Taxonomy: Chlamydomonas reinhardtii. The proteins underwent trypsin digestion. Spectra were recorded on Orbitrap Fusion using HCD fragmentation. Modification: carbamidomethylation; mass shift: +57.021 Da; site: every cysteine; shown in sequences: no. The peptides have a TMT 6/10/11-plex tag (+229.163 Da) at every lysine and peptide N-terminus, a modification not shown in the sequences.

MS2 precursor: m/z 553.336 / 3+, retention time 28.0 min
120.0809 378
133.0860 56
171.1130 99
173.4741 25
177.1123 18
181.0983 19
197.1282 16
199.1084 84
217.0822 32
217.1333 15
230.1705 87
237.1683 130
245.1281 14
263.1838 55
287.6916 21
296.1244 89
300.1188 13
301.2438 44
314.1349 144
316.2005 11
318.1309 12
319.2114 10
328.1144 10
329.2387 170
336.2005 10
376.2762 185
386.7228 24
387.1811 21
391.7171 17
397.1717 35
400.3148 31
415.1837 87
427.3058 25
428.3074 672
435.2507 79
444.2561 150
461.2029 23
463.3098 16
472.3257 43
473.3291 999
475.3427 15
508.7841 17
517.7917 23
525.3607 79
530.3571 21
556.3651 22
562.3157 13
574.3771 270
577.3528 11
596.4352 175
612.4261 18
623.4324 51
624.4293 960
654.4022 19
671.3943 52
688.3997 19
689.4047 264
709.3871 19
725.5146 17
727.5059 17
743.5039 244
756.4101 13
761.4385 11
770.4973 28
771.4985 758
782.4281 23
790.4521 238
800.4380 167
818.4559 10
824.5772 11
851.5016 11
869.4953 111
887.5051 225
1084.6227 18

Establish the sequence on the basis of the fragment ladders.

For the precursor at m/z 553.336 in charge state 3+, the neutral mass is 1656.986 Da.

Series: y; read from: C-terminus; start: water plus a proton (19.018):
y1 376.2762: +357.2584 = K(+229.16)
y2 473.3291: +97.0529 = P
y3 574.3771: +101.0480 = T
y4 689.4047: +115.0276 = D
y5 790.4521: +101.0474 = T
y6 887.5051: +97.0530 = P
From the final y ion to the whole peptide (MH+): 770.49 = an unread stretch

b ladder as read from the N-terminus, with a proton (1.007) as the base:
b1 329.2387: +328.2314 = V with the terminal +229.16
b2 428.3074: +99.0687 = V
b3 525.3607: +97.0533 = P
b4 624.4293: +99.0686 = V
b5 771.4985: +147.0692 = F
b(n) 1084.6227: +313.1242 = an unread stretch
What is left from the last b ion to MH+ less water: 555.36 = an unread stretch

Spectrum assigned to VVPVFPTDTPK (calc. 1656.986 Da).

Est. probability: 99%
Labelled peaks:
immonium F: 120.0809
PT-CO internal: 171.1130
PT-H2O internal: 181.0983
VP internal: 197.1282
PT internal: 199.1084
TD internal: 217.0822
FP-CO internal: 217.1333
intact tag: 230.1705
y2++: 237.1683
FP internal: 245.1281
y3++: 287.6916
PTD-H2O internal: 296.1244
TDT-H2O internal: 300.1188
a1: 301.2438
PTD internal: 314.1349
TDT internal: 318.1309
b1: 329.2387
y4-H2O++: 336.2005
y1: 376.2762
y5-H2O++: 386.7228
a2: 400.3148
PTDT internal: 415.1837
b2: 428.3074
y6-H2O++: 435.2507
y6++: 444.2561
FPTD internal: 461.2029
y2: 473.3291
y7-H2O++: 508.7841
y7++: 517.7917
b3: 525.3607
y3-H2O: 556.3651
y3: 574.3771
a4: 596.4352
b4: 624.4293
y4-H2O: 671.3943
y4: 689.4047
a5: 743.5039
b5: 771.4985
y5: 790.4521
y6-H2O: 869.4953
y6: 887.5051
b8: 1084.6227